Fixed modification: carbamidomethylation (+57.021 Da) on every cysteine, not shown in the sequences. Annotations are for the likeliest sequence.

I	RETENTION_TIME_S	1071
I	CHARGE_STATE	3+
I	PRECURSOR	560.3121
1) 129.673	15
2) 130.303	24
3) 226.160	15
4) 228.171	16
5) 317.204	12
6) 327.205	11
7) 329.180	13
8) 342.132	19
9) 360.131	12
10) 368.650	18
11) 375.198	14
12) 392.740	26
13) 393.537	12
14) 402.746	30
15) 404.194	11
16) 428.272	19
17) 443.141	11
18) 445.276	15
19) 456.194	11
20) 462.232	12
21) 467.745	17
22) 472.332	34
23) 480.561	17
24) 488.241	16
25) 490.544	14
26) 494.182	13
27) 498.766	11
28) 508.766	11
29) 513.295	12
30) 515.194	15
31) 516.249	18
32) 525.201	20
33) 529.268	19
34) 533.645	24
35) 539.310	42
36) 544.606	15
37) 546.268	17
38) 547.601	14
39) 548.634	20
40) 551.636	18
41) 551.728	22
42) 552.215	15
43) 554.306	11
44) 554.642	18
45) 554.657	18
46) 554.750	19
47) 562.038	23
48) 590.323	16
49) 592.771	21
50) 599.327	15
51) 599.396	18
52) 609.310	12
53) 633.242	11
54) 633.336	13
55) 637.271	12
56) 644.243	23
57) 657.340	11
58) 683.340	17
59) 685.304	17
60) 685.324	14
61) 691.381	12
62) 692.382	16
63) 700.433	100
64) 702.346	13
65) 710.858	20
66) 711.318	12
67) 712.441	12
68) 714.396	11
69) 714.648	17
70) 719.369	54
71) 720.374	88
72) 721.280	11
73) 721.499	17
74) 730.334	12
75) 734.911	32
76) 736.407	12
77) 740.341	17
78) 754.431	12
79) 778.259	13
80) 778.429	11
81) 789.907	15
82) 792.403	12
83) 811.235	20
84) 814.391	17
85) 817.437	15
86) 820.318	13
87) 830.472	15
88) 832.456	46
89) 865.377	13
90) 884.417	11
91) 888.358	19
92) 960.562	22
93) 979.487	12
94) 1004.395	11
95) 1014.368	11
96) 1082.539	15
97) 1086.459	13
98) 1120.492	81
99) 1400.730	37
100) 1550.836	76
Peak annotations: 329.180 (internal TQV), 462.232 (internal LGQY), 554.306 (precursor-H2O^3+), 554.642 (precursor-NH3^3+), 590.323 (b5), 599.396 (y5), 691.381 (a6), 700.433 (y6), 702.346 (b6-NH3), 710.858 (y12-NH3^2+), 719.369 (b6), 832.456 (b7), 960.562 (y8), 979.487 (b8), 1550.836 (y13)
Assignment: KLGQYEIM[Oxidation]TQVKPK
Match probability: 0.90
Mass error: +1.2 ppm
Share of listed intensity explained: 22%
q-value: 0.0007
Neutral mass: 1677.914 Da

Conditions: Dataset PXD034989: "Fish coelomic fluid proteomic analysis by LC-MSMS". Recorded for this sample: organism: Oncorhynchus mykiss. Digestion of the proteins employed trypsin. MS used: timsTOF Pro.